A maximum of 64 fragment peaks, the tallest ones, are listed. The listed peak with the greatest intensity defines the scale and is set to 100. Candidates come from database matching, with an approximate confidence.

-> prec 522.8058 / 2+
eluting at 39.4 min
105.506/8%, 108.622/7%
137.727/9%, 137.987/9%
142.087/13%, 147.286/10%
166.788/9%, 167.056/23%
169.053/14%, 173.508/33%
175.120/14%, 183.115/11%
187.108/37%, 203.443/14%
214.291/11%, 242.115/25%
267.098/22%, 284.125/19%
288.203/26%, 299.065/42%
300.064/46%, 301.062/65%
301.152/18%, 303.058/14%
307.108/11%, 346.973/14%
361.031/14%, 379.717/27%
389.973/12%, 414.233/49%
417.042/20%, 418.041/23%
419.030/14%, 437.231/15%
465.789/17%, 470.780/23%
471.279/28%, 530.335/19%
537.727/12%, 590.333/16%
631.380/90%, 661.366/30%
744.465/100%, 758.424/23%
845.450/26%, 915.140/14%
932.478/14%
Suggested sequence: NK(+58.01)LTIEIR (75%)
Peak annotations: y1+ (175.120), b2-NH3+ (284.125), y2+ (288.203), b2+ (301.152), b3+ (414.233), y7++ (465.789), y4+ (530.335), y5+ (631.380), y6+ (744.465)

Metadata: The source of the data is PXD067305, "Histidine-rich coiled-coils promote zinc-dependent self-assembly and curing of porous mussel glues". The sample comes from Mytilus edulis. The digest was prepared with trypsin. Source instrument: Orbitrap Fusion.